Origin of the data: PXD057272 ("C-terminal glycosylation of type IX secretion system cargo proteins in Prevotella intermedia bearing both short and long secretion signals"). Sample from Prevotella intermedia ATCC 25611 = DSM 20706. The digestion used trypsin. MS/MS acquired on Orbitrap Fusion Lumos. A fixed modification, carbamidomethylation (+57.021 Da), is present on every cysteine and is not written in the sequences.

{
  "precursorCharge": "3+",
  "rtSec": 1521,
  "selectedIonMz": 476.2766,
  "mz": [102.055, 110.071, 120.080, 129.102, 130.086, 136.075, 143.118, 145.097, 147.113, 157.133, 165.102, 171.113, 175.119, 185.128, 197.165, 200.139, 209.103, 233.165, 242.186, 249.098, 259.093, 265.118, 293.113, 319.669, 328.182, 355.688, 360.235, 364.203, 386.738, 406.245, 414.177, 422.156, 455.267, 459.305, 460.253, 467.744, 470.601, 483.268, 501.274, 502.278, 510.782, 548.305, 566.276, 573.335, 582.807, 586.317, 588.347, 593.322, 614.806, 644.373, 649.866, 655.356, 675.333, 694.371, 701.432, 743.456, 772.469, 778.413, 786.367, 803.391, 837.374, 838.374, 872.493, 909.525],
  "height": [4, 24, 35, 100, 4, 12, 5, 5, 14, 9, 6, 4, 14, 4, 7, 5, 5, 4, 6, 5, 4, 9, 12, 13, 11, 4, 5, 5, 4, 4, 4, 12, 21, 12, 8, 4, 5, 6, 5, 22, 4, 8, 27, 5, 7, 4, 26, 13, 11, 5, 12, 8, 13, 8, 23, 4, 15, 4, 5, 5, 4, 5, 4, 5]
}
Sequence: KIFEHALEVGRK
Confidence: firm
Chemical formula: C65H107N19O17
Theoretical neutral mass: 1425.8092 Da
Intensity explained: 56%
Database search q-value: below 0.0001
Precursor neutral mass: 1425.808 Da
Order not fixed by the main ion series: F3-E4, G10-R11
Peak labels:
  129.102 y1-H2O
  120.080 Imm-F
  588.347 y5
  110.071 Imm-H
  701.432 y6
  455.267 y8++
  772.469 y7
  147.113 y1
  319.669 b5-NH3++
  593.322 y10++
  649.866 y11++
  459.305 y4
  328.182 b5++
  655.356 b5
  242.186 b2
  360.235 y3
  470.601 precursor-NH3+++
  501.274 b4-NH3
  909.525 y8
  102.055 Imm-E
  510.782 y9-H2O++
  414.177 int. FEH
  130.086 y1-NH3
  386.738 y7++